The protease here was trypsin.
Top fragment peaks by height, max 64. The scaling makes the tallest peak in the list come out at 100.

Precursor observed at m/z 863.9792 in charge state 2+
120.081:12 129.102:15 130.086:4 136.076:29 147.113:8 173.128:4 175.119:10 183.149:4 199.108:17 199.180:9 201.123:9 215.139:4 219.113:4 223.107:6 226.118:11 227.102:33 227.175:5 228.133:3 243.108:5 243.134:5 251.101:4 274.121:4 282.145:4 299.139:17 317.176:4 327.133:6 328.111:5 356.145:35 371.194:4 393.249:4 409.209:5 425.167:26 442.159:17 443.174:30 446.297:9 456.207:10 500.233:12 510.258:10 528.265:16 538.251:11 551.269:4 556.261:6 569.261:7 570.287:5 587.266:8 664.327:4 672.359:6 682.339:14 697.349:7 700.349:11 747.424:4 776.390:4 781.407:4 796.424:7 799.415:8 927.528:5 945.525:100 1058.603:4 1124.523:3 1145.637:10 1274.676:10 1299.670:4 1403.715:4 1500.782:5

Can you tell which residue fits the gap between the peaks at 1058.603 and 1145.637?
Observed 87.034, residue mass 87.032, matched to serine (S).

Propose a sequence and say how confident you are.
LLPEESIPTTAESLVK
Assignment confidence: 0.99
Also possible: none in contention

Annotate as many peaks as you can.
m/z 945.525: y_9
m/z 356.145: internal PEE
m/z 443.174: internal PEES
m/z 129.102: y_1-18
m/z 500.233: internal PTTAE
m/z 1274.676: y_12
m/z 1145.637: y_11
m/z 446.297: y_4
m/z 199.180: a_2
m/z 147.113: y_1
m/z 587.266: internal PTTAES
m/z 556.261: internal PEESI
m/z 227.175: b_2
m/z 1500.782: y_14
m/z 130.086: y_1-17
m/z 371.194: internal PTTA
m/z 747.424: y_7
m/z 1058.603: y_10
m/z 1403.715: y_13

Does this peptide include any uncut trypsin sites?
Missed cleavages: none.